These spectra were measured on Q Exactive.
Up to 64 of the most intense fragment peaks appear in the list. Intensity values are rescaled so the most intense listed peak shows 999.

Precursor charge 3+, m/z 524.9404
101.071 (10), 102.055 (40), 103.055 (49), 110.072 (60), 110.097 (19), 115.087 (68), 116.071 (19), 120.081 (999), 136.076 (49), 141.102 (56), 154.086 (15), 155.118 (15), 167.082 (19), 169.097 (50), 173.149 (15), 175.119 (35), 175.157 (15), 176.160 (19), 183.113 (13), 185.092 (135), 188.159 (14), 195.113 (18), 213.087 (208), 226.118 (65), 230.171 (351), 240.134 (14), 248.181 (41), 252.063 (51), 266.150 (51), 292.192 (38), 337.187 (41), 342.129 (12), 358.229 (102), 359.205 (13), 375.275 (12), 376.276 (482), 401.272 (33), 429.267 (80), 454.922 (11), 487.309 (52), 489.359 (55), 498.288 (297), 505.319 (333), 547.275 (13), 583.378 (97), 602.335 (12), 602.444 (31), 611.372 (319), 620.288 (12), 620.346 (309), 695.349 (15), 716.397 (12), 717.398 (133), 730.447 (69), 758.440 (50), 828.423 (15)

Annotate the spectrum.
376.276 y1 +K[TMT6plex], 505.319 y2 +E, 620.346 y3 +D, 717.398 y4 +P, 359.205 y4++, 358.229 b1 +[TMT6plex]-Q, 429.267 b2 +A, 487.309 y2-H2O, 602.335 y3-H2O, 498.288 b3-H3PO4, 611.372 b4-H3PO4, 758.440 b5-H3PO4, 401.272 a2, 185.092 internal-PD-CO, 213.087 internal-PD, 342.129 internal-PDE, 101.071 imm. Q, 102.055 imm. E, 120.081 imm. F, 230.171 whole tag

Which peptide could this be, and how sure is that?
- [TMT6plex]-QAS[Phospho]LFPDEK[TMT6plex], probability 99%

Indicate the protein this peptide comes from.
Exosome complex component 10 (EXOSC10, Q01780), residues 634 to 642.

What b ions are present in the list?
b1 and b2.

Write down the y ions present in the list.
y1, y2, y3 and y4.